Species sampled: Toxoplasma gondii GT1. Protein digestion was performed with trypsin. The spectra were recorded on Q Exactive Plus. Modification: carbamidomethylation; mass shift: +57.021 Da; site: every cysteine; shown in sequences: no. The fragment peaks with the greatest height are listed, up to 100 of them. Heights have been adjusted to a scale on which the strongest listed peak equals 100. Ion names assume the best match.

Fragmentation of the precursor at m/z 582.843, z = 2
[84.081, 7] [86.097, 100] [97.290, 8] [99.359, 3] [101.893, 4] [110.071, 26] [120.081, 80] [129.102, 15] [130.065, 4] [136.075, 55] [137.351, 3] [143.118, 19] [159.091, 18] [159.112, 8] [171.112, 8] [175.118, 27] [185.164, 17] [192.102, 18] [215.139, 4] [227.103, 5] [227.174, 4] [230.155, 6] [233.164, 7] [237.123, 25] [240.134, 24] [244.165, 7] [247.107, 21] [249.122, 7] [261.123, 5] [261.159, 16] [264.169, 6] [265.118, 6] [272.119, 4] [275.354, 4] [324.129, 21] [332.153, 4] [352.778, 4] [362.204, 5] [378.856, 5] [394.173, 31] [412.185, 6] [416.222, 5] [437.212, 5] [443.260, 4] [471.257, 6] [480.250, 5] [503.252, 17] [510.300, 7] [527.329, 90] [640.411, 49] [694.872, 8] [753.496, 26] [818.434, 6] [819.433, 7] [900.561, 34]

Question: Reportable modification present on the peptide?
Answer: No modification to report.

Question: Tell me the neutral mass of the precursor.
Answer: 1163.671 Da; that is (m/z − 1.00728) times 2.

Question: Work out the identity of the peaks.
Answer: 175.118 y1 +R | 527.329 y5 | 264.169 y5^2+ | 640.411 y6 +L | 753.496 y7 +L | 900.561 y8 +F | 265.118 b2 +YT | 412.185 b3 +F | 510.300 y5-NH3 | 247.107 b2-H2O | 394.173 b3-H2O | 237.123 a2 | 227.174 int LL | 233.164 int FL-CO | 249.122 int TF | 261.159 int FL | 362.204 int TFL | 86.097 imm(L/I) | 120.081 imm(F) | 136.075 imm(Y)

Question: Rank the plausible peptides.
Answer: YTFLLPGVVR (very high, 99%)